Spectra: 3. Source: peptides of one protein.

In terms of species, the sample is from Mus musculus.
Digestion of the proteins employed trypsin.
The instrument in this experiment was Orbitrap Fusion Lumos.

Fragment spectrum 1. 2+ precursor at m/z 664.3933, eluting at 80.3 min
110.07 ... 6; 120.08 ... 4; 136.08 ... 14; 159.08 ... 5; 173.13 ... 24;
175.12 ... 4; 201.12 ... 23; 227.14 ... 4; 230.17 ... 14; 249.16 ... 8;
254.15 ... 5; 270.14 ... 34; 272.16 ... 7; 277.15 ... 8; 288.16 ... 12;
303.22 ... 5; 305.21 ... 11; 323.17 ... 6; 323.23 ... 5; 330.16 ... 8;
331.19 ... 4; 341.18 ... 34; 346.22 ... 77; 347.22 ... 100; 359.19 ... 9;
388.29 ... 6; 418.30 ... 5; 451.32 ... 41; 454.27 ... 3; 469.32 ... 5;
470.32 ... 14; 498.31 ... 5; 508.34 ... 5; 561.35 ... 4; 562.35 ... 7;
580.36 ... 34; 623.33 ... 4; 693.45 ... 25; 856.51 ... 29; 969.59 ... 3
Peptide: SLSAIYLEK[TMTpro]
Assignment confidence: 0.99
Lower-ranked matches: n/a
Identified fragments:
110.07 ... 6 (unknown); 120.08 ... 4 (unknown); 136.08 ... 14 (imm. Y); 159.08 ... 5 (int(SA)); 173.13 ... 24 (a2);
175.12 ... 4 (unknown); 201.12 ... 23 (b2); 227.14 ... 4 (unknown); 230.17 ... 14 (unknown); 249.16 ... 8 (int(IY-28));
254.15 ... 5 (int(LSA-18)); 270.14 ... 34 (b3-18); 272.16 ... 7 (int(LSA)); 277.15 ... 8 (int(IY)); 288.16 ... 12 (b3);
303.22 ... 5 (unknown); 305.21 ... 11 (cleaved tag); 323.17 ... 6 (unknown); 323.23 ... 5 (unknown); 330.16 ... 8 (unknown);
331.19 ... 4 (a4); 341.18 ... 34 (b4-18); 346.22 ... 77 (unknown); 347.22 ... 100 (unknown); 359.19 ... 9 (b4);
388.29 ... 6 (unknown); 418.30 ... 5 (unknown); 451.32 ... 41 (y1); 454.27 ... 3 (b5-18); 469.32 ... 5 (unknown);
470.32 ... 14 (unknown); 498.31 ... 5 (unknown); 508.34 ... 5 (unknown); 561.35 ... 4 (unknown); 562.35 ... 7 (y2-18);
580.36 ... 34 (y2); 623.33 ... 4 (unknown); 693.45 ... 25 (y3); 856.51 ... 29 (y4); 969.59 ... 3 (y5)

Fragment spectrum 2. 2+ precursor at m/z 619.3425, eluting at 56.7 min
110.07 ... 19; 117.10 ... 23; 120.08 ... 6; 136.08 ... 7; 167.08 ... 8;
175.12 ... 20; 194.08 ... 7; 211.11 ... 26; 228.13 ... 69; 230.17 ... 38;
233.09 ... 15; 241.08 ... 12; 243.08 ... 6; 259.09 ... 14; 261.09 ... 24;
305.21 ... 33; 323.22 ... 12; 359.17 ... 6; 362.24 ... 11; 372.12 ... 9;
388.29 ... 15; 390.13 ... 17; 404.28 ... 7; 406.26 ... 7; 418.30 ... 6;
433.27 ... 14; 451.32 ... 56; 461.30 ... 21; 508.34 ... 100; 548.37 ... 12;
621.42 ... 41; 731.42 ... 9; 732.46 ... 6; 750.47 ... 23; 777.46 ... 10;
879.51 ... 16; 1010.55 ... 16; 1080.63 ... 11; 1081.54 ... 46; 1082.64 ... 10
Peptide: VQMEELGK[TMTpro]
Assignment confidence: 0.99
Lower-ranked matches: n/a
Identified fragments:
110.07 ... 19 (unknown); 117.10 ... 23 (unknown); 120.08 ... 6 (unknown); 136.08 ... 7 (unknown); 167.08 ... 8 (unknown);
175.12 ... 20 (unknown); 194.08 ... 7 (unknown); 211.11 ... 26 (b2-17); 228.13 ... 69 (b2); 230.17 ... 38 (unknown);
233.09 ... 15 (int(ME-28)); 241.08 ... 12 (int(EE-18)); 243.08 ... 6 (int(ME-18)); 259.09 ... 14 (int(EE)); 261.09 ... 24 (int(ME));
305.21 ... 33 (cleaved tag); 323.22 ... 12 (unknown); 359.17 ... 6 (b3); 362.24 ... 11 (unknown); 372.12 ... 9 (int(MEE-18));
388.29 ... 15 (unknown); 390.13 ... 17 (int(MEE)); 404.28 ... 7 (unknown); 406.26 ... 7 (unknown); 418.30 ... 6 (unknown);
433.27 ... 14 (unknown); 451.32 ... 56 (y1); 461.30 ... 21 (unknown); 508.34 ... 100 (y2); 548.37 ... 12 (unknown);
621.42 ... 41 (y3); 731.42 ... 9 (unknown); 732.46 ... 6 (y4-18); 750.47 ... 23 (y4); 777.46 ... 10 (unknown);
879.51 ... 16 (y5); 1010.55 ... 16 (y6); 1080.63 ... 11 (unknown); 1081.54 ... 46 (unknown); 1082.64 ... 10 (unknown)

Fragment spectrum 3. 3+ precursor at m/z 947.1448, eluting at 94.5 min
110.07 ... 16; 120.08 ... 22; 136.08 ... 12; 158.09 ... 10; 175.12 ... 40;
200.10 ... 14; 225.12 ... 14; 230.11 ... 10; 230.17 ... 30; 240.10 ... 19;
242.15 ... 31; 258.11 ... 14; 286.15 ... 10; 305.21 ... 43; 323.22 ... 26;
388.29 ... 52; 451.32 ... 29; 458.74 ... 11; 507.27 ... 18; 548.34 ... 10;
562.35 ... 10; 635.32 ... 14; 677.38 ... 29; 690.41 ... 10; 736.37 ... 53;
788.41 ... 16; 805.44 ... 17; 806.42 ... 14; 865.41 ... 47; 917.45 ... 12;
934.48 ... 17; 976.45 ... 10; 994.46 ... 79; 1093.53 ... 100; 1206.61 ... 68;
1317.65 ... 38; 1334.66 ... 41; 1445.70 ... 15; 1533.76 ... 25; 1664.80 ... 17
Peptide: LQEDK[TMTpro]EQMAQQLVEETQGFQR
Assignment confidence: 0.99
Lower-ranked matches: n/a
Identified fragments:
110.07 ... 16 (unknown); 120.08 ... 22 (imm. F); 136.08 ... 12 (unknown); 158.09 ... 10 (y1-17); 175.12 ... 40 (y1);
200.10 ... 14 (int(AQ)); 225.12 ... 14 (b2-17); 230.11 ... 10 (int(TQ)); 230.17 ... 30 (unknown); 240.10 ... 19 (int(QE-18));
242.15 ... 31 (b2); 258.11 ... 14 (int(QE)); 286.15 ... 10 (y2-17); 305.21 ... 43 (cleaved tag); 323.22 ... 26 (unknown);
388.29 ... 52 (unknown); 451.32 ... 29 (unknown); 458.74 ... 11 (unknown); 507.27 ... 18 (y4); 548.34 ... 10 (int(DK[TMTpro]));
562.35 ... 10 (int(K[TMTpro]E)); 635.32 ... 14 (y5); 677.38 ... 29 (int(EDK[TMTpro])); 690.41 ... 10 (int(K[TMTpro]EQ)); 736.37 ... 53 (y6);
788.41 ... 16 (unknown); 805.44 ... 17 (int(QEDK[TMTpro])); 806.42 ... 14 (int(EDK[TMTpro]E)); 865.41 ... 47 (y7); 917.45 ... 12 (unknown);
934.48 ... 17 (unknown); 976.45 ... 10 (y8-18); 994.46 ... 79 (y8); 1093.53 ... 100 (y9); 1206.61 ... 68 (y10);
1317.65 ... 38 (y11-17); 1334.66 ... 41 (y11); 1445.70 ... 15 (y12-17); 1533.76 ... 25 (y13); 1664.80 ... 17 (y14)

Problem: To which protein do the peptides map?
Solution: Plectin (Plec, Q9QXS1).